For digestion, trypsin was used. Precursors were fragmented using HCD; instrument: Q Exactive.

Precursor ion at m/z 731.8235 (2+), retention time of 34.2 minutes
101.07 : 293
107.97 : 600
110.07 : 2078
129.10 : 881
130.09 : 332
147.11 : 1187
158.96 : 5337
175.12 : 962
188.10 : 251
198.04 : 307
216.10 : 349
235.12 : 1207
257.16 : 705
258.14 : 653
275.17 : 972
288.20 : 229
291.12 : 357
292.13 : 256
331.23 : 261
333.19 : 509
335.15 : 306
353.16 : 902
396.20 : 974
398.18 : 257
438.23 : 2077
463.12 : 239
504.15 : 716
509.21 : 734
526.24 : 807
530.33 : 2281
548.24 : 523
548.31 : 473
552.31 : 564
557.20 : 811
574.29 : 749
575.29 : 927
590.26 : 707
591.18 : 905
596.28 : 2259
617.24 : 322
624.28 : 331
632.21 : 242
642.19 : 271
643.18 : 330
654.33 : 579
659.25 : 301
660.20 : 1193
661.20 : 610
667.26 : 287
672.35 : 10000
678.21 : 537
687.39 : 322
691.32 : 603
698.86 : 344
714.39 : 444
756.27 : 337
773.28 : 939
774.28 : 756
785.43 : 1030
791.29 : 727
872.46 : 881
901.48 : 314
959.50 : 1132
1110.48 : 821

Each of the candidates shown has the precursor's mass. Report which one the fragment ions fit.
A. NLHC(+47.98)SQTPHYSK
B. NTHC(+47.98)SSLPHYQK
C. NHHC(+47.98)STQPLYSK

B
b and y ions that find a matching peak: 1 for A, 16 for B and 1 for C.

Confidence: fairly confident
Marked peaks: 147.11 [y1], 275.17 [y2], 438.23 [y3], 575.29 [y4], 672.35 [y5], 785.43 [y6], 872.46 [y7], 959.50 [y8], 1110.48 [y9], 624.28 [y10^2], 216.10 [b2], 353.16 [b3], 504.15 [b4], 591.18 [b5], 678.21 [b6], 791.29 [b7], 129.10 [y1-H2O], 130.09 [y1-NH3], 257.16 [y2-H2O], 258.14 [y2-NH3], 335.15 [b3-H2O], 660.20 [b6-H2O], 773.28 [b7-H2O], 774.28 [b7-NH3], 188.10 [a2], 235.12 [PH internal], 292.13 [YQ internal], 398.18 [PHY internal], 463.12 [HC(+47.98)SS internal], 526.24 [PHYQ internal], 101.07 [immonium Q], 110.07 [immonium H]